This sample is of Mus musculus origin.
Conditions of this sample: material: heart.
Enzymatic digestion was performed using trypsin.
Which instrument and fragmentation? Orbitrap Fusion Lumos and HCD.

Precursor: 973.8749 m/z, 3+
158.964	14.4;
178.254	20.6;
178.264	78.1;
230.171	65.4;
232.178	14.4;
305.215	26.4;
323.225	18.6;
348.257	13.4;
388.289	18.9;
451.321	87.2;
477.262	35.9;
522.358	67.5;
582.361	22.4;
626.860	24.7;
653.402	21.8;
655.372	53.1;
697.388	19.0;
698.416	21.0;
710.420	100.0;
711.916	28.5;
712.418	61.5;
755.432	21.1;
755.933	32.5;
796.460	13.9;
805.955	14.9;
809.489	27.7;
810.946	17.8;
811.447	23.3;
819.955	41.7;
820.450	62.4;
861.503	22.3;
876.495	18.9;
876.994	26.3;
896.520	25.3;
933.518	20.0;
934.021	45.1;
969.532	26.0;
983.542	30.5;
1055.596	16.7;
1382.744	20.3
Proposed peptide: (tmtpro)-GDK(tmtpro)TNQGISELNASSVGMAK(tmtpro), high
Mods: a TMTpro tag on the N-terminus, a TMTpro tag on K3 and a TMTpro tag on K20; Monoisotopic mass: 2918.5953 Da; Error: +2.6 ppm; Share of listed intensity explained: 58%; Bond coverage: 14 of 19; Precursor neutral mass: 2918.603 Da
Explained peaks:
  710.420 y4
  451.321 y1
  522.358 y2
  820.450 b10 2+ iso1
  655.372 b7 2+
  819.955 b10 2+
  477.262 b2
  755.933 b9 2+ iso1
  711.916 b8 2+
  809.489 y5
  305.215 tag ion
  876.994 b11 2+ iso1
  896.520 y6
  626.860 b6 2+
  811.447 b10-NH3 2+
  653.402 y3
  755.432 b9 2+
  933.518 b12 2+
  876.495 b11 2+
  810.946 b10-H2O 2+